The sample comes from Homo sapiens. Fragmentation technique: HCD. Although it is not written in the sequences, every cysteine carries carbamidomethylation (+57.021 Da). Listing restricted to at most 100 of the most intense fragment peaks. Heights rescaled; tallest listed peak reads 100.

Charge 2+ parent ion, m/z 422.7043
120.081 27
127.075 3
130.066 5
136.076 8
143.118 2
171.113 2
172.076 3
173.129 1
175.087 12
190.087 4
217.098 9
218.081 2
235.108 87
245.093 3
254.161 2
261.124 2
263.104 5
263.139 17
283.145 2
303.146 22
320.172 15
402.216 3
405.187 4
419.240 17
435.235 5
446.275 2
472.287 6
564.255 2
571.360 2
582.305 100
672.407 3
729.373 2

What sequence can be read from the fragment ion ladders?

In neutral form, the 2+ precursor at m/z 422.7043 has a mass of 843.394 Da.

y ladder as read from the C-terminus, with water plus a proton (19.018) as the base:
y2 263.139: +244.121 = possibly F + P, or L/I + M (order not shown)
y3 419.240: +156.101 = R
y4 582.305: +163.065 = Y
y5 729.373: +147.068 = F
Subtract the last y ion from the whole peptide (MH+): 115.03 = D

Partial sequence: DFYR[244.121 Da].

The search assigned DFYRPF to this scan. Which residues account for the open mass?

Gap 244.121 -> PF (244.121)
Peptide mass: 843.392 Da (calculated).

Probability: 95%
Marked peaks: {"120.081": "imm(F)", "136.076": "imm(Y)", "235.108": "a2", "245.093": "b2-18", "254.161": "internal RP", "263.104": "b2", "263.139": "y2", "283.145": "y4-17^2", "320.172": "internal YR", "402.216": "y3-17", "419.240": "y3", "564.255": "b4-18", "582.305": "y4", "729.373": "y5"}